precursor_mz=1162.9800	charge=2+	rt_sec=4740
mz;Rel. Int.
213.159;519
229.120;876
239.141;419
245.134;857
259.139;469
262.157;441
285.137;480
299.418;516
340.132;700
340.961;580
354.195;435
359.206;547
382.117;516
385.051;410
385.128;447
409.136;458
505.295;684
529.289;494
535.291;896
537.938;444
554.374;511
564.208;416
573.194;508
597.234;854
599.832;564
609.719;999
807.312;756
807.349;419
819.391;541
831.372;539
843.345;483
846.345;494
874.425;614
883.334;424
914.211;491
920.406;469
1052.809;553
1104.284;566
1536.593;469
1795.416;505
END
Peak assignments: no ion series assigned
Possible sequences: none found
Observed mass: 2323.945 Da

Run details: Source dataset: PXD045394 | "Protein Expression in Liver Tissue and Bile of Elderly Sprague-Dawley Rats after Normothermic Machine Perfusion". The sample analysed here came from Rattus norvegicus. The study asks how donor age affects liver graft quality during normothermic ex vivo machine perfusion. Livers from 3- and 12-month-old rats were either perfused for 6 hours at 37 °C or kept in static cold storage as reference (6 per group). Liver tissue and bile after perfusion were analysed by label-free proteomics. Conditions of this sample: strain: Sprague-Dawley; material: liver tissue. The proteins were cleaved with trypsin. Instrument of acquisition: impact II.